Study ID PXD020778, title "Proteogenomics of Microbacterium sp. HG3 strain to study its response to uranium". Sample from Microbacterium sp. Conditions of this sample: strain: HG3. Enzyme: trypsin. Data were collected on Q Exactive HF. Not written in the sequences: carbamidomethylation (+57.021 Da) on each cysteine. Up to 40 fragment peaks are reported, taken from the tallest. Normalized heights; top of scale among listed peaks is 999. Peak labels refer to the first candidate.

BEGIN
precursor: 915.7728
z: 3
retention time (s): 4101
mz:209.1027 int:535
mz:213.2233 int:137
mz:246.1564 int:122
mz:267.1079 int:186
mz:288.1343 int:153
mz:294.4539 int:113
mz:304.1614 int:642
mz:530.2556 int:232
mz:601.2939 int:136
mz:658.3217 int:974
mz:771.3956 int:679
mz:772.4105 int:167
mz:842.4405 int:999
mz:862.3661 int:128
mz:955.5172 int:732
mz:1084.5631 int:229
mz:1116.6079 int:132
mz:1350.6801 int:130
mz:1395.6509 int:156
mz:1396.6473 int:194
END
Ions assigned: 267.1079: int(EH), 288.1343: b2, 304.1614: y2, 530.2556: y4, 601.2939: y5, 658.3217: y6, 771.3956: y7, 842.4405: y8, 955.5172: y9, 1084.5631: y10, 1350.6801: y12, 1395.6509: b11, 1396.6473: b11 isotope
Suggested sequence: WTDLDGWHRLDEHEIALGAPEER
ID confidence: probable
Theoretical neutral mass: 2744.2943 Da; Precursor mass error: +0.8 ppm; Share of listed intensity explained: 80%; Cleavages seen: 10 of 22; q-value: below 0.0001; Order not fixed by the main ion series: W1-T2, D3-D11, E12-H13, P20-E21, E22-R23